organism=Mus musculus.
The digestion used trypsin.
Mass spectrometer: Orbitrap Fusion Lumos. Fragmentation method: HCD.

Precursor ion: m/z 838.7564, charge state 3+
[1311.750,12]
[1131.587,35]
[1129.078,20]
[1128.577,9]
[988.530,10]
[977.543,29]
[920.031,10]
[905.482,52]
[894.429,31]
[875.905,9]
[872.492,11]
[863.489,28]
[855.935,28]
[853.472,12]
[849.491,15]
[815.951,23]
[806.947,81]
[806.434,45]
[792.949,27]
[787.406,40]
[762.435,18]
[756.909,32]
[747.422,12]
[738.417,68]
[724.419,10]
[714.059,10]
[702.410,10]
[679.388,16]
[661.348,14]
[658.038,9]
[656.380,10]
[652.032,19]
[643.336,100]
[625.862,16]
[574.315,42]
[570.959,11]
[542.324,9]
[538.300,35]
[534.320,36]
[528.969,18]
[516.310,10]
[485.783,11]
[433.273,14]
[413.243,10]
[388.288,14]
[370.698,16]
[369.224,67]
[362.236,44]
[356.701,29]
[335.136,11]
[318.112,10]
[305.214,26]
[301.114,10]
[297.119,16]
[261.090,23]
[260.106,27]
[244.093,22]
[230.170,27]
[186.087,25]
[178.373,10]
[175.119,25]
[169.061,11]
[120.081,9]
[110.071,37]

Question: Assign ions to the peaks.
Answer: y3 at 335.136; b1 at 362.236; b3 at 574.315; b11²⁺ at 787.406; b12²⁺ at 855.935; y2-H2O at 260.106; y2-NH3 at 261.090; y3-NH3 at 318.112; b4-H3PO4 at 643.336; b6-H3PO4 at 853.472; b9-H3PO4²⁺ at 625.862; b11-H3PO4²⁺ at 738.417; b12-H3PO4²⁺ at 806.947; b13-H3PO4²⁺ at 863.489; b14-H3PO4²⁺ at 920.031; b15-H3PO4²⁺ at 977.543; DQG internal at 301.114; imm. H at 110.071; cleaved tag at 305.214

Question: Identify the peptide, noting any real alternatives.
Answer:
1) [TMTpro]-GPDS[Phospho]PLLQRPQHLIDQGQM (firm, 99%)

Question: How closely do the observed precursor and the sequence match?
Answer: Compared with the calculated m/z (838.7547), the error amounts to +2.0 ppm.

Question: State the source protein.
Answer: Brefeldin A-inhibited guanine nucleotide-exchange protein 3 (Arfgef3, Q3UGY8), residues 2051 to 2069.